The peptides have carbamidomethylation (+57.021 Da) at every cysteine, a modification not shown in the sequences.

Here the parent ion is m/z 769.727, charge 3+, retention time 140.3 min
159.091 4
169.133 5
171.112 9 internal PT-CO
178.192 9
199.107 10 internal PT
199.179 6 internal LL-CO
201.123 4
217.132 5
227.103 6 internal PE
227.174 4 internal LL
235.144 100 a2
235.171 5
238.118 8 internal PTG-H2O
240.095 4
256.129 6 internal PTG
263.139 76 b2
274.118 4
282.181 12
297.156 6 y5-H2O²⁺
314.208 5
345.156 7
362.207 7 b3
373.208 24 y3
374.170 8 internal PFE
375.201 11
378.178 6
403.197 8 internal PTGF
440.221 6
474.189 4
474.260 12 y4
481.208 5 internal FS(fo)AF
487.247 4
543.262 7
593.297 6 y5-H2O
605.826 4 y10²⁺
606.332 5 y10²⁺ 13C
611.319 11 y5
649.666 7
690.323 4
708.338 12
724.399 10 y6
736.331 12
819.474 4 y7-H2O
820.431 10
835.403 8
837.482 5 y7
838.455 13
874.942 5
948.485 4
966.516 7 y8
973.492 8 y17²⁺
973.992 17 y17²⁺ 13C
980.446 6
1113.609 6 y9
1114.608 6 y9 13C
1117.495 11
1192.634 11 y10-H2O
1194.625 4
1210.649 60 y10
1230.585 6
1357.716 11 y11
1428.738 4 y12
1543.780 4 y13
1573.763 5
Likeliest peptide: VYVPTGFS(fo)AFPFELLHTPEK
Chance of being right: 0.85
Modifications: formylation on S8
Formula: C112H159N23O30
Share of listed intensity explained: 70%
Protein: Epoxide hydrolase 1 (EPHX1, P07099)
Protein positions: 392-411
Species: Homo sapiens
Measured neutral mass: 2306.159 Da
Order taken from the database: V1-Y2, P4-F7, P18-K20

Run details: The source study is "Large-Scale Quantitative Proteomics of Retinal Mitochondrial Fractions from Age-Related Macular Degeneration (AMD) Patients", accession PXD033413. Taxonomy: Homo sapiens. Conditions of this sample: material: retinal pigment epithelium, organelle-enriched fraction; clinical group: early AMD (Minnesota Grading System stage 2). enzyme=trypsin. The peptides were measured on Orbitrap Fusion Lumos.